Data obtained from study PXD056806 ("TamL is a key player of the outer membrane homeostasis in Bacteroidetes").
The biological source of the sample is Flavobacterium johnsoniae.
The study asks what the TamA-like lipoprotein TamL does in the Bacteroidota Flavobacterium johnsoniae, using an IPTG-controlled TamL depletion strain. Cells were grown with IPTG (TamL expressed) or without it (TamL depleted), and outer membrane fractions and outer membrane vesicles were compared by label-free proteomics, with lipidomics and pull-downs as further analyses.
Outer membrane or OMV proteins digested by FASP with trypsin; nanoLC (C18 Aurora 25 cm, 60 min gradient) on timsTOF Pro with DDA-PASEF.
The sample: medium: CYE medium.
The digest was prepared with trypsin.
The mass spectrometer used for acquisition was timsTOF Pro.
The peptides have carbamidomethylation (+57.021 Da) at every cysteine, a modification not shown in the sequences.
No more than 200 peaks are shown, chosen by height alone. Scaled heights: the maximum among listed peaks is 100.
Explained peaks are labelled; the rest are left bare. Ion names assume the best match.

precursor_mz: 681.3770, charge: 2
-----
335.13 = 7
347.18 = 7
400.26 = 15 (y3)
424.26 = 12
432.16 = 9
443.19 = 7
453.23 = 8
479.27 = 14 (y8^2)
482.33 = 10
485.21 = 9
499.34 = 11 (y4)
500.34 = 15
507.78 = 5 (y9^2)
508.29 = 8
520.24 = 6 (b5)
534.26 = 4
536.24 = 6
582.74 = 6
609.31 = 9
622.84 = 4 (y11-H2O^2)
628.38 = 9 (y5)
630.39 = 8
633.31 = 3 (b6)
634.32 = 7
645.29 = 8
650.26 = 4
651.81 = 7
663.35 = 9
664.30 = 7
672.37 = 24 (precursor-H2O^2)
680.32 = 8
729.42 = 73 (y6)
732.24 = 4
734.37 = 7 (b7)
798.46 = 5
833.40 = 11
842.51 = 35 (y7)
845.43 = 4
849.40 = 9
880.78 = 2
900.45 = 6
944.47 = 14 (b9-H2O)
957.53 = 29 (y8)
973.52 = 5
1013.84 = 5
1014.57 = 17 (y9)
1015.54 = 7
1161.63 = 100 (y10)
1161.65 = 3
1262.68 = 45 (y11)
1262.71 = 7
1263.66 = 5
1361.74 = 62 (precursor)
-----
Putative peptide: VTFGDITEVPKR
Assignment confidence: 0.99
Elemental formula: C61H100N16O19
Monoisotopic mass: 1360.7351 Da
Intensity explained: 66%
Bonds covered: 9 of 11
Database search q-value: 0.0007
Species: Flavobacterium johnsoniae
Observed mass: 1360.739 Da
Order not shown by the fragments: P10-R12